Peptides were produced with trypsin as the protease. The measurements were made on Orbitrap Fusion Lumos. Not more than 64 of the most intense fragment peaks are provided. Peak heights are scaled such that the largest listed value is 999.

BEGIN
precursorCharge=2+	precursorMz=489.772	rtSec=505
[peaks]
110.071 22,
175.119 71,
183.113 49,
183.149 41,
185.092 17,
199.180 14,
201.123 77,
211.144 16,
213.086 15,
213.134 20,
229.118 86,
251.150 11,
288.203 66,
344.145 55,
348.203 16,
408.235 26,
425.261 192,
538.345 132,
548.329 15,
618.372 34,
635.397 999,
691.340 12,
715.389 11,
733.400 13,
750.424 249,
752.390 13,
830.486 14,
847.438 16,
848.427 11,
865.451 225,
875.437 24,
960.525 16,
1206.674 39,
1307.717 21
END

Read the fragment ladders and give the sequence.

The precursor appears at m/z 489.772 with charge 2+; its neutral mass is 977.529 Da.

Series: y; read from: C-terminus; start: water plus a proton (19.018):
y1 175.119: +156.101 = R
y2 288.203: +113.084 = L/I
y3 425.261: +137.058 = H
y4 538.345: +113.084 = L/I
y5 635.397: +97.052 = P
y6 750.424: +115.027 = D
y7 865.451: +115.027 = D
Intact peptide (MH+) less the final y ion: 113.09 = L/I

b ladder, starting at 1.007 for a proton, read from the N-terminus:
b2 229.118: +228.111 = possibly D + L/I, or E + V, or M + P
b3 344.145: +115.027 = D
b? 691.340: +347.195 = a stretch of undetermined residues
MH+ - H2O - last b ion: 269.19 = possibly L/I + R

The assignment is LDDPLHLR, and calculation gives its mass as 977.529 Da. Caveat: nothing in these steps tells L from I.

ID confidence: confident, 99%
Peak labels: 635.397 is y5, 750.424 is y6, 865.451 is y7, 425.261 is y3, 538.345 is y4, 229.118 is b2, 201.123 is a2, 175.119 is y1, 288.203 is y2, 344.145 is b3, 183.149 is int(PL-28), 618.372 is y5-17, 408.235 is y3-17, 110.071 is immonium H, 185.092 is int(DP-28), 211.144 is int(PL), 847.438 is y7-18, 348.203 is int(PLH), 213.086 is int(DP), 733.400 is y6-17, 691.340 is b6, 848.427 is y7-17, 251.150 is int(LH)